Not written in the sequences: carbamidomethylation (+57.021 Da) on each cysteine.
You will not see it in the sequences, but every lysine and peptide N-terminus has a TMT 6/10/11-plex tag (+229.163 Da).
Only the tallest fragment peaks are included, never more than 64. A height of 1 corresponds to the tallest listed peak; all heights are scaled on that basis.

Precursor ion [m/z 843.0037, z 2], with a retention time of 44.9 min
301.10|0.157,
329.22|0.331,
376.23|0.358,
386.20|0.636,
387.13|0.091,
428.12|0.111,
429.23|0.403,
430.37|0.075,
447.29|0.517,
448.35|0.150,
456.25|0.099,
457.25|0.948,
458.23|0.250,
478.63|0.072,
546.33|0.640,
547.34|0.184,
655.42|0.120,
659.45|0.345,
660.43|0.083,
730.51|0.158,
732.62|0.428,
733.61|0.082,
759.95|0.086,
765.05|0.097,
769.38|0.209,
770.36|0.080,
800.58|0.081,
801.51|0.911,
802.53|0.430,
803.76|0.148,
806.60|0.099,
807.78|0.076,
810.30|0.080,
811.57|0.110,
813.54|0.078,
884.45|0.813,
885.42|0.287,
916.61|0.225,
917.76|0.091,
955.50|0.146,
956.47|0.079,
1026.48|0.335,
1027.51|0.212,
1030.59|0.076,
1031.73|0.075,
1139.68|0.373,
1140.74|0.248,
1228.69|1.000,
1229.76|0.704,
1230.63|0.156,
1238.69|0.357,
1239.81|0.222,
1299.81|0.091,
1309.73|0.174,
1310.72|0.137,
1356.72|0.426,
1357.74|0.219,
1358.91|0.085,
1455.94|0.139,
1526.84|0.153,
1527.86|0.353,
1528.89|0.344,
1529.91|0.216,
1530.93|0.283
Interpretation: VGAPTNDAAIVAK
Certainty: 99%
Mods: only the fixed ones; Error: +0.2 ppm; Backbone bonds with an ion: 11 of 12; Measured neutral mass: 1683.993 Da; Stretches of unproven order: P4-T5
Peak annotations: a1 at 301.10, b1 at 329.22, y1 at 376.23, b2 at 386.20, b2 iso1 at 387.13, a3 at 429.23, y2 at 447.29, y2 iso1 at 448.35, b3 at 457.25, b3 iso1 at 458.23, y3 at 546.33, y3 iso1 at 547.34, b5 at 655.42, y4 at 659.45, y4 iso1 at 660.43, y5 at 730.51, b6 at 769.38, b6 iso1 at 770.36, y6 at 801.51, y6 iso1 at 802.53, b7 at 884.45, b7 iso1 at 885.42, y7 at 916.61, y7 iso1 at 917.76, b8 at 955.50, b8 iso1 at 956.47, b9 at 1026.48, b9 iso1 at 1027.51, y8 at 1030.59, b10 at 1139.68, b10 iso1 at 1140.74, y10 at 1228.69, y10 iso1 at 1229.76, b11 at 1238.69, b11 iso1 at 1239.81, y11 at 1299.81, b12 at 1309.73, b12 iso1 at 1310.72, y12 at 1356.72, y12 iso1 at 1357.74

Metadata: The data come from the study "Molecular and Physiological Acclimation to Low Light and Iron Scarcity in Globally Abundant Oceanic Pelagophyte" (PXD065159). The sample analysed here came from Pelagomonas calceolata. Sample details: strain: CCMP1756; material: cells; medium: Aquil synthetic seawater; mixed conditions: iron replete, deplete and resupply at high and low light, day and night, plus pooled reference; fraction: 9. Enzyme used for proteolysis: trypsin. Note that the data were acquired on LTQ Orbitrap Velos with CID fragmentation. The fragment scans are low resolution (about ±0.5 m/z).